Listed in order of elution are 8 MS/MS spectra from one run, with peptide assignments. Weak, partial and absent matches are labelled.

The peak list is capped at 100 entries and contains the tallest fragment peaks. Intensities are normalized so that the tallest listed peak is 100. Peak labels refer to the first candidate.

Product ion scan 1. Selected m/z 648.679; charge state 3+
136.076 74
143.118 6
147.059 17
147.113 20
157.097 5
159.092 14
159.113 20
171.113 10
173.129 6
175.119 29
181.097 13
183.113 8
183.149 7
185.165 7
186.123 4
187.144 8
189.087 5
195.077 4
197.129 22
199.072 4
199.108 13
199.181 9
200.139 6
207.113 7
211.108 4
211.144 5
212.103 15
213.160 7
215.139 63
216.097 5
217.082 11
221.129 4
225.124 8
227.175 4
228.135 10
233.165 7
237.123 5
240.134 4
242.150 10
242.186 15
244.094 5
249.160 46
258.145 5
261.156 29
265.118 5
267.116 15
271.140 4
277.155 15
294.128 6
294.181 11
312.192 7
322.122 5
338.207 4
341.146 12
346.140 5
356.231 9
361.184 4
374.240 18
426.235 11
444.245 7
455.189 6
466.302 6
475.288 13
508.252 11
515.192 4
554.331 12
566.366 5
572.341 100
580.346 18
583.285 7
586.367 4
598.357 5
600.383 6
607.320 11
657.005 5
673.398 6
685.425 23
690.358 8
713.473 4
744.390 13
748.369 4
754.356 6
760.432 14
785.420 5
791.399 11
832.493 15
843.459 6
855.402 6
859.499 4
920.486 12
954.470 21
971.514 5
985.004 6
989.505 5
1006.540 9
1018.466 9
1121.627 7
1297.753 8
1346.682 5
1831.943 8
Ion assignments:
m/z 147.113: y1
m/z 215.139: a2
m/z 225.124: b2-H2O
m/z 261.156: y2
m/z 294.181: int. LPT-H2O
m/z 312.192: int. LPT
m/z 338.207: b3-H2O
m/z 341.146: int. PNE
m/z 356.231: y3-H2O
m/z 374.240: y3
m/z 426.235: int. PTLN
m/z 455.189: int. NPNE
m/z 466.302: b4-H2O
m/z 475.288: y4
m/z 515.192: int. PNEC(pam)
m/z 554.331: y5-H2O
m/z 572.341: y5
m/z 580.346: b5-H2O
m/z 598.357: b5
m/z 685.425: y6
m/z 832.493: y7
m/z 920.486: b8-H2O
m/z 989.505: y8-NH3
m/z 1006.540: y8
m/z 1346.682: y11
Interpretation: EILKNPNEC(pam)FLPTLNK
Match confidence: high
Chemical formula: C87H142N22O26S; Calculated mass: 1943.0186 Da; Matched intensity: 37%

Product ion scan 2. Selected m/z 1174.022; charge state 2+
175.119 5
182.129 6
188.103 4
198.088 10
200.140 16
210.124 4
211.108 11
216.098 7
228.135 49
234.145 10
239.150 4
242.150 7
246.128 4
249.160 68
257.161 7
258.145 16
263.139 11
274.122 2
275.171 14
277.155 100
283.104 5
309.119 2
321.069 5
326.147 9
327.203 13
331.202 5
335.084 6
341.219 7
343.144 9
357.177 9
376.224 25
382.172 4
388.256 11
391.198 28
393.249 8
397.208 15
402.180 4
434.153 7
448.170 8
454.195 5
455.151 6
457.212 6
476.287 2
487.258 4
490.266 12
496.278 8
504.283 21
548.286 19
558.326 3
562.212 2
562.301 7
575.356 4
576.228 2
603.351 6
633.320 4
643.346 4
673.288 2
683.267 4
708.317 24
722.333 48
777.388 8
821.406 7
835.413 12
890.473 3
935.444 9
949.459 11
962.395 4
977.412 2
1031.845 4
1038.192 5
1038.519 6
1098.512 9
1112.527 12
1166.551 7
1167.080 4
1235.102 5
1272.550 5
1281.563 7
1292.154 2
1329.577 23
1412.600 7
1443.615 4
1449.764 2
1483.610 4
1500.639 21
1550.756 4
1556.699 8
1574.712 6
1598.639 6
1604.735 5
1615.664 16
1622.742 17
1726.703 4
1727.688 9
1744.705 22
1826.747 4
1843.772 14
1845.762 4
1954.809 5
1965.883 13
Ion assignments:
m/z 200.140: int. VQ-CO
m/z 228.135: int. VQ
m/z 242.150: int. LQ
m/z 246.128: int. IC(cam)-CO
m/z 249.160: a2
m/z 257.161: y2-H2O
m/z 258.145: y2-NH3
m/z 263.139: int. YV
m/z 274.122: int. IC(cam)
m/z 275.171: y2
m/z 277.155: b2
m/z 321.069: int. C(cam)C(cam)
m/z 327.203: int. VQV
m/z 357.177: int. QVE
m/z 376.224: b3
m/z 388.256: y3
m/z 391.198: int. YVQ
m/z 402.180: int. C(cam)LQ
m/z 434.153: int. IC(cam)C(cam)
m/z 476.287: a4
m/z 487.258: b4-NH3
m/z 490.266: int. YVQV
m/z 504.283: b4
m/z 548.286: y4
m/z 562.212: int. C(cam)C(cam)LQ
m/z 575.356: a5
m/z 603.351: b5
m/z 708.317: y5
m/z 821.406: y6
m/z 935.444: y7
m/z 977.412: y16-H2O++
m/z 1098.512: y8
m/z 1272.550: y9
m/z 1329.577: y10
m/z 1443.615: y11
m/z 1483.610: y12-NH3
m/z 1500.639: y12
m/z 1598.639: y13-NH3
m/z 1615.664: y13
m/z 1726.703: y14-H2O
m/z 1727.688: y14-NH3
m/z 1744.705: y14
m/z 1826.747: y15-NH3
m/z 1843.772: y15
m/z 1954.809: y16-NH3
Interpretation: IYVQVEDGNGC(pam)YNIC(cam)C(cam)LQK
Match confidence: high
Chemical formula: C99H155N27O33S3; Calculated mass: 2346.0443 Da; Matched intensity: 62%

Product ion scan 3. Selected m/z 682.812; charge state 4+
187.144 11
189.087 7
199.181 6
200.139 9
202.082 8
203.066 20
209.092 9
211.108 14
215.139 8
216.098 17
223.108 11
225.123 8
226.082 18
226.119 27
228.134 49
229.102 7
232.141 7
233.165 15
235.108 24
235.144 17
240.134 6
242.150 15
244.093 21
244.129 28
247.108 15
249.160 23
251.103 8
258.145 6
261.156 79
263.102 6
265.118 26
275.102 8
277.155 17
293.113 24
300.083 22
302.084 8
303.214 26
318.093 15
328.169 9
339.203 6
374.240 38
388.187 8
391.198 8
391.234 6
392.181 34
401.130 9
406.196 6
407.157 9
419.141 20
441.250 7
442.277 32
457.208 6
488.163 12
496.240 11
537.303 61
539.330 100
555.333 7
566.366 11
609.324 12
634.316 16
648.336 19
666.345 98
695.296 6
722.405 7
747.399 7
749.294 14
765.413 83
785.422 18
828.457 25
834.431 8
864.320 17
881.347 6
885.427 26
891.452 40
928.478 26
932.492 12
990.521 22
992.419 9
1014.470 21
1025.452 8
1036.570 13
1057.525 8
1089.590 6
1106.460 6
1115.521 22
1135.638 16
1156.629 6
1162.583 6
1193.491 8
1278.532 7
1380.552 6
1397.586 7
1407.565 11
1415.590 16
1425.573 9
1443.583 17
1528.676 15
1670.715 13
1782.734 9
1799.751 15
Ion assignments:
m/z 203.066: b2
m/z 244.129: y2-NH3
m/z 261.156: y2
m/z 300.083: b3-H2O
m/z 318.093: b3
m/z 374.240: y3
m/z 388.187: int. EYL-H2O
m/z 391.198: int. YIN
m/z 392.181: int. EYV
m/z 401.130: b4-H2O
m/z 406.196: int. EYL
m/z 407.157: int. NEY
m/z 419.141: b4
m/z 488.163: b5-H2O
m/z 537.303: y4
m/z 634.316: y10-NH3++
m/z 648.336: y5-H2O
m/z 666.345: y5
m/z 747.399: y6-H2O
m/z 749.294: b7
m/z 765.413: y6
m/z 864.320: b8
m/z 928.478: y7
m/z 992.419: b9
m/z 1057.525: y8
m/z 1106.460: b10
m/z 1193.491: b11
m/z 1415.590: a13
m/z 1425.573: b13-H2O
m/z 1443.583: b13
m/z 1670.715: b15
m/z 1782.734: b16-NH3
m/z 1799.751: b16
Interpretation: DSDTSKDDKNSSYINEYVEYLNK at M+1
Match confidence: very high
Chemical formula: C116H175N29O47; Calculated mass: 2726.2195 Da; Matched intensity: 43%

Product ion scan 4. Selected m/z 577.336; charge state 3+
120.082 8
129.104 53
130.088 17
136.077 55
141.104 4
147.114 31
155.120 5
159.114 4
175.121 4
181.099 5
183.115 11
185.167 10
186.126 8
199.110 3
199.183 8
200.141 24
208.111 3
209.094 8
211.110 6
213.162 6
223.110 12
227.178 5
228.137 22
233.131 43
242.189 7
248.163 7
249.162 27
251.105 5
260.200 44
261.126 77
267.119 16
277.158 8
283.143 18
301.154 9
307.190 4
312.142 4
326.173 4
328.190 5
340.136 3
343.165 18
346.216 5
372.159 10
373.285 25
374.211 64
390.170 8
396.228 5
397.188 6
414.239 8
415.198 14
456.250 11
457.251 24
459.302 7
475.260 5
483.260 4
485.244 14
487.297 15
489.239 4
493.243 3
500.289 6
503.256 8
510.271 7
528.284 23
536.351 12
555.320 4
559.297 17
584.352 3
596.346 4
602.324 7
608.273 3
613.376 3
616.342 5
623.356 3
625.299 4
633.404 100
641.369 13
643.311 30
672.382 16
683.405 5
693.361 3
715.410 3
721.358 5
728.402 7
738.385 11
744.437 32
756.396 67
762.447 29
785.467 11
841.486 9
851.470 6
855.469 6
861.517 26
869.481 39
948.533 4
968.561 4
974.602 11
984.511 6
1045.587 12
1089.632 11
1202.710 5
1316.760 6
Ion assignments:
m/z 129.104: y1-H2O
m/z 130.088: y1-NH3
m/z 136.077: imm Y
m/z 147.114: y1
m/z 185.167: int. LV-CO
m/z 186.126: int. GK
m/z 199.110: b4-NH3++
m/z 199.183: int. IL-CO
m/z 200.141: int. NL-CO
m/z 211.110: b2-H2O
m/z 213.162: int. LV
m/z 227.178: int. IL
m/z 228.137: int. NL
m/z 233.131: int. PY-CO
m/z 242.189: y2-H2O
m/z 249.162: int. YI-CO
m/z 260.200: y2
m/z 261.126: int. PY
m/z 277.158: int. YI
m/z 301.154: int. N(deam)GK
m/z 326.173: int. VEP
m/z 328.190: int. DLV
m/z 343.165: int. NLD
m/z 372.159: int. EPY-H2O
m/z 373.285: y3
m/z 374.211: int. PYI
m/z 390.170: int. EPY
m/z 396.228: b4-H2O
m/z 414.239: b4
m/z 415.198: int. N(deam)GKN
m/z 456.250: int. NLDL
m/z 487.297: int. PYIL
m/z 489.239: int. VEPY
m/z 500.289: a5
m/z 503.256: int. EPYI
m/z 510.271: b5-H2O
m/z 528.284: b5
m/z 536.351: y4
m/z 613.376: a6
m/z 623.356: b6-H2O
m/z 633.404: y5
m/z 641.369: b6
m/z 728.402: a7
m/z 738.385: b7-H2O
m/z 744.437: y6-H2O
m/z 756.396: b7
m/z 762.447: y6
m/z 841.486: a8
m/z 851.470: b8-H2O
m/z 861.517: y7
m/z 869.481: b8
m/z 974.602: y8
m/z 1089.632: y9
m/z 1202.710: y10
m/z 1316.760: y11
Interpretation: LN(deam)GKNLDLVEPYILK
Match confidence: low
Runners-up: LNGKN(deam)LDLVEPYILK [very low]

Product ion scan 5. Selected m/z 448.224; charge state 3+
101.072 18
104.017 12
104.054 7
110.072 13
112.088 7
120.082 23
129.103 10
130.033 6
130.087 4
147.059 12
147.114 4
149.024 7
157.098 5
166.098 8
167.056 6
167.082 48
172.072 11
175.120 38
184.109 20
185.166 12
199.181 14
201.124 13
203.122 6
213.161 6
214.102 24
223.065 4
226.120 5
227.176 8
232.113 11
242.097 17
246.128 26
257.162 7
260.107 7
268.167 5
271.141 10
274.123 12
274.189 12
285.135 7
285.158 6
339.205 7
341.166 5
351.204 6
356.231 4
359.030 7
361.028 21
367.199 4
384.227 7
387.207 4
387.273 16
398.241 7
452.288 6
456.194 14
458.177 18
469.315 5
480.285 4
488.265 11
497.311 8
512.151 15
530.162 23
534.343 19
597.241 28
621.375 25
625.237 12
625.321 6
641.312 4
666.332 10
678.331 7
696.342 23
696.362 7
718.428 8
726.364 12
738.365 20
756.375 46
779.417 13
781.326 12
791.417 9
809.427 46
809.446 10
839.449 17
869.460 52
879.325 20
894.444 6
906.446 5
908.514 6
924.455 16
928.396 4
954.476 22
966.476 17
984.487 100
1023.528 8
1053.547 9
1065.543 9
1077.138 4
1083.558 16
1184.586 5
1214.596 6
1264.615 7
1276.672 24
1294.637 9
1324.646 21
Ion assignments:
m/z 101.072: a1
m/z 104.054: imm M
m/z 112.088: imm R-NH3
m/z 120.082: imm F
m/z 175.120: y1
m/z 232.113: a2
m/z 242.097: b2-H2O
m/z 257.162: y2-NH3
m/z 260.107: b2
m/z 274.189: y2
m/z 341.166: b3-H2O
m/z 351.204: y6-NH3++
m/z 387.273: y3
m/z 534.343: y4
m/z 621.375: y5
m/z 718.428: y6
m/z 966.476: y8-H2O
m/z 984.487: y8
m/z 1083.558: y9
m/z 1214.596: y10
Interpretation: QMVDIPSFLVR with a potassium ion in place of a proton (+37.956 Da); the site is not settled
Match confidence: high

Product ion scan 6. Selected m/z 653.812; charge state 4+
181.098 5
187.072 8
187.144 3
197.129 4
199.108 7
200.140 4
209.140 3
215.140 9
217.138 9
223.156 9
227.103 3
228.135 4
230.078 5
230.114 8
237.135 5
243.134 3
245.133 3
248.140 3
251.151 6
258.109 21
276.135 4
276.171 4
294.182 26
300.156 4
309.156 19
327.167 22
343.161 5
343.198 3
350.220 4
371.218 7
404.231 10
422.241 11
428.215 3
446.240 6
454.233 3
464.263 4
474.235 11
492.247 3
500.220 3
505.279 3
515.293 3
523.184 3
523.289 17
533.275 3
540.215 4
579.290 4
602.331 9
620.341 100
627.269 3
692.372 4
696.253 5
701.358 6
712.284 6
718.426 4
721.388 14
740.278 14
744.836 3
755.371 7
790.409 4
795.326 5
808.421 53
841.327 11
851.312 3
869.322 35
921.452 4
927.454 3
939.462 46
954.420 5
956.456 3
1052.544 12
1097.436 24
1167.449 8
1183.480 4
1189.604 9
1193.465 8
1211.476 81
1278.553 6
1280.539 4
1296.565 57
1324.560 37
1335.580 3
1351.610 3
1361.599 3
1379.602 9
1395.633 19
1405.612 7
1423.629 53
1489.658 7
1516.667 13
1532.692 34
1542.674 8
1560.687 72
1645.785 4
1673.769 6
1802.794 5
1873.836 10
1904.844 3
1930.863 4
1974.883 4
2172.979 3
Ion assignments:
m/z 181.098: int. TP-H2O
m/z 187.072: int. GE
m/z 187.144: int. LT-CO
m/z 197.129: int. LT-H2O
m/z 199.108: int. TP
m/z 200.140: int. NI-CO
m/z 209.140: int. VH-CO
m/z 215.140: int. LT
m/z 217.138: int. IM-CO
m/z 223.156: int. HI-CO
m/z 228.135: int. NI
m/z 230.078: int. DN
m/z 230.114: a3
m/z 237.135: int. VH
m/z 243.134: int. EL
m/z 245.133: int. IM
m/z 248.140: int. QF-CO
m/z 251.151: int. HI
m/z 258.109: b3
m/z 276.135: int. QF
m/z 276.171: y2-H2O
m/z 294.182: y2
m/z 300.156: int. GEL
m/z 309.156: int. PTQ-H2O
m/z 327.167: int. PTQ
m/z 343.161: int. IDN
m/z 350.220: int. IVH
m/z 404.231: y3-H2O
m/z 422.241: y3
m/z 428.215: int. TPTQ
m/z 454.233: b5-H2O
m/z 464.263: int. NIVH
m/z 474.235: int. PTQF
m/z 505.279: y4-H2O
m/z 523.289: y4
m/z 602.331: y5-H2O
m/z 620.341: y5
m/z 692.372: y12-H2O++
m/z 721.388: y6
m/z 740.278: b7
m/z 790.409: y7-H2O
m/z 808.421: y7
m/z 851.312: b8-H2O
m/z 869.322: b8
m/z 921.452: y8-H2O
m/z 939.462: y8
m/z 1052.544: y9
m/z 1097.436: b10
m/z 1183.480: a11
m/z 1189.604: y10
m/z 1193.465: b11-H2O
m/z 1211.476: b11
m/z 1296.565: a12
m/z 1324.560: b12
m/z 1395.633: a13
m/z 1405.612: b13-H2O
m/z 1423.629: b13
m/z 1532.692: a14
m/z 1542.674: b14-H2O
m/z 1560.687: b14
m/z 1645.785: a15
m/z 1673.769: b15
m/z 1873.836: b17-H2O
m/z 1974.883: b18-H2O
m/z 2172.979: b20-H2O
Interpretation: AGELTTEEIDNIVHIMSTPTQFK and a potassium ion in place of a proton (+37.956 Da), position not fixed by the fragments
Match confidence: high

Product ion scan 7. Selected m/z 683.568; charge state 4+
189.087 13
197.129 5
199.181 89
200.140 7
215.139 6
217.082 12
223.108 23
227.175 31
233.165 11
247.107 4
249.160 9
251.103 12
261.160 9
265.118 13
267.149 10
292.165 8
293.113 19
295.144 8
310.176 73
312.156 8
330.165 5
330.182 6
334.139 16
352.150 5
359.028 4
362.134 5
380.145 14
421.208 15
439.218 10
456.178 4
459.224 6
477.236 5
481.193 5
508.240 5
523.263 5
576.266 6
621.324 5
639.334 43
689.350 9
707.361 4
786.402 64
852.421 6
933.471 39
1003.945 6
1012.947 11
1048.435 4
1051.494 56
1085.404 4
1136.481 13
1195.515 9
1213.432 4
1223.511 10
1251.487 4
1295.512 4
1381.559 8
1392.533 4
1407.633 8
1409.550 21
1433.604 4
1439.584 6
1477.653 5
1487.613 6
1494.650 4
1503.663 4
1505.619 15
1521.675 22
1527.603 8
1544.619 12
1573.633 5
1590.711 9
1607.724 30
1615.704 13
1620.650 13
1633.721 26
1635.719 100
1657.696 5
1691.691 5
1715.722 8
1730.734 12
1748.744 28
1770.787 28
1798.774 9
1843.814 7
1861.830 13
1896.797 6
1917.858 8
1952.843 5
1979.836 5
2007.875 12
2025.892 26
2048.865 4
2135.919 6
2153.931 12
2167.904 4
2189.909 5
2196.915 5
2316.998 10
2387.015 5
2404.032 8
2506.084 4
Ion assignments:
m/z 189.087: int. TS
m/z 197.129: int. LT-H2O
m/z 199.181: a2
m/z 215.139: int. LT
m/z 217.082: int. SE
m/z 223.108: int. SY-CO
m/z 227.175: b2
m/z 233.165: int. FL-CO
m/z 251.103: int. SY
m/z 261.160: int. FL
m/z 265.118: int. YE-CO
m/z 267.149: int. FF-CO
m/z 292.165: y2-H2O
m/z 293.113: int. YE
m/z 295.144: int. FF
m/z 310.176: y2
m/z 312.156: int. LSE-H2O
m/z 330.165: int. LSE
m/z 334.139: int. TSY-H2O
m/z 352.150: int. TSY
m/z 362.134: int. SYE-H2O
m/z 380.145: int. SYE
m/z 421.208: y3-H2O
m/z 439.218: y3
m/z 456.178: int. YEY
m/z 477.236: int. FLSE
m/z 481.193: int. TSYE
m/z 508.240: y4-H2O
m/z 621.324: y5-H2O
m/z 639.334: y5
m/z 689.350: b6-H2O
m/z 707.361: b6
m/z 786.402: y6
m/z 933.471: y7
m/z 1003.945: y16-H2O++
m/z 1012.947: y16++
m/z 1136.481: b9
m/z 1195.515: a10
m/z 1223.511: b10
m/z 1407.633: b12
m/z 1503.663: b13-H2O
m/z 1521.675: b13
m/z 1607.724: a14
m/z 1635.719: b14
m/z 1730.734: y14-H2O
m/z 1748.744: y14
m/z 1770.787: a15
m/z 1798.774: b15
m/z 1843.814: y15-H2O
m/z 1861.830: y15
m/z 2007.875: y16-NH3
m/z 2135.919: y17-H2O
m/z 2153.931: y17
m/z 2316.998: y18
m/z 2387.015: y19-NH3
m/z 2404.032: y19
Interpretation: LLTSYEYIDSIANNYFFLSEYK and a calcium ion in place of two protons (+37.947 Da), position not fixed by the fragments
Match confidence: high

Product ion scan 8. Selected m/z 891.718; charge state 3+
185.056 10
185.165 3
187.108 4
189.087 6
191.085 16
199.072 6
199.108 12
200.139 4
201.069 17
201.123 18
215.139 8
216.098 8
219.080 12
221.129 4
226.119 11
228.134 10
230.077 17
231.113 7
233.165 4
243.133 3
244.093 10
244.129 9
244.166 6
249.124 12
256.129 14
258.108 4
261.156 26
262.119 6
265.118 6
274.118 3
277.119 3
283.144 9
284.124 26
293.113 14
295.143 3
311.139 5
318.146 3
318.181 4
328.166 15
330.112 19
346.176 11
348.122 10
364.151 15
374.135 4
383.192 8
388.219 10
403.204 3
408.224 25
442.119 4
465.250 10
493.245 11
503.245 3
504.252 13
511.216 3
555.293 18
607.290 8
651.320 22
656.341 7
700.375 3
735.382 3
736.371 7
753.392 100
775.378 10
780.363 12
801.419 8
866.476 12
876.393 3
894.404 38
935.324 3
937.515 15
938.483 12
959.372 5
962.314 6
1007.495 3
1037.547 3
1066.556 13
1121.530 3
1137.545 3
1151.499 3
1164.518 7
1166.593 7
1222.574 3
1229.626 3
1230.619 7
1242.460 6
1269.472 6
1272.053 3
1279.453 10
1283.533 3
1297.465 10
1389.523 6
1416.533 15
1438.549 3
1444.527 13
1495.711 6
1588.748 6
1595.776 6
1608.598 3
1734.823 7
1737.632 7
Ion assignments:
m/z 191.085: a2
m/z 201.069: b2-H2O
m/z 219.080: b2
m/z 244.129: y2-NH3
m/z 261.156: y2
m/z 328.166: int. PTF-H2O
m/z 330.112: b3-H2O
m/z 346.176: int. PTF
m/z 348.122: b3
m/z 364.151: int. SEF
m/z 408.224: y3
m/z 493.245: int. PTFF
m/z 511.216: int. FYEA
m/z 555.293: y4
m/z 607.290: int. PTFFN
m/z 656.341: y5
m/z 735.382: y6-H2O
m/z 736.371: y6-NH3
m/z 753.392: y6
m/z 866.476: y7
m/z 937.515: y8
m/z 962.314: b8
m/z 1066.556: y9
m/z 1229.626: y10
m/z 1269.472: a11
m/z 1279.453: b11-H2O
m/z 1297.465: b11
m/z 1416.533: a12
m/z 1444.527: b12
Interpretation: MSEFDSNEFSTFYEALPTFFNK and a sodium ion in place of a proton (+21.982 Da), position not fixed by the fragments
Match confidence: high

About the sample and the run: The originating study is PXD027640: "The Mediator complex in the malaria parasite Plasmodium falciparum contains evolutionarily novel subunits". The biological material was derived from Plasmodium falciparum 3D7. The study asks whether Plasmodium falciparum has a Mediator complex. It identifies interaction partners of the conserved Mediator subunit PfMed31 by co-immunoprecipitation of HA-tagged PfMed31 from parasites, followed by mass spectrometry. Only one pull-down run is deposited. Proteins were proteolysed with trypsin. The measurements were made on Q Exactive.